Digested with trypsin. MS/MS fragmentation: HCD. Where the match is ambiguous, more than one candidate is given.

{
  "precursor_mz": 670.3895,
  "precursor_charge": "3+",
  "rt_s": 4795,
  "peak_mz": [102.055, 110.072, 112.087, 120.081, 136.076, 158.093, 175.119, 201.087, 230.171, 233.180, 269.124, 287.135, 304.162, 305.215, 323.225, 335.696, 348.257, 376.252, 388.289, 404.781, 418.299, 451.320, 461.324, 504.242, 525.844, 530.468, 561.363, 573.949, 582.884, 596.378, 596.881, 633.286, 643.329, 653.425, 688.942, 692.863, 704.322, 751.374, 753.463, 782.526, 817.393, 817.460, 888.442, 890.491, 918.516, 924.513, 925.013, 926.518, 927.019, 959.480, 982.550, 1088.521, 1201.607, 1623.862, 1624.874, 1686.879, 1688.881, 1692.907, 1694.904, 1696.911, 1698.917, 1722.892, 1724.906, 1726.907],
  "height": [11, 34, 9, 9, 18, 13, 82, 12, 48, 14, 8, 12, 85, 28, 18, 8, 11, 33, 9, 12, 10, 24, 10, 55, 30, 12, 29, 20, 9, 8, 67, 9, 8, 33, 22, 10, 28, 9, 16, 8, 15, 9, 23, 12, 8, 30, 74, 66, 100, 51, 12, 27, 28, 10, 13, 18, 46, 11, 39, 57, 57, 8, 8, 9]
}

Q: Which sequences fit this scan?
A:
1) (+304.21)-AK(+304.21)LEAAIAEAEER: near certain, 99%

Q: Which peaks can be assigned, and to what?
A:
- y2, 304.16
- y1, 175.12
- b6^2, 596.88
- y4, 504.24
- y9, 959.48
- b1, 376.25
- b7^2, 653.43
- b4^2, 525.84
- b5^2, 561.36
- tag ion, 305.22
- y11, 1201.61
- y6, 704.32
- y10, 1088.52
- y8, 888.44
- b8^2, 688.94
- b9^2, 753.46
- y1-NH3, 158.09
- y2-NH3, 287.14
- b2^2, 404.78
- int(EA), 201.09
- imm(E), 102.06
- a1, 348.26
- b3^2, 461.32
- imm(R-NH3), 112.09
- y12^2, 817.46
- y5, 633.29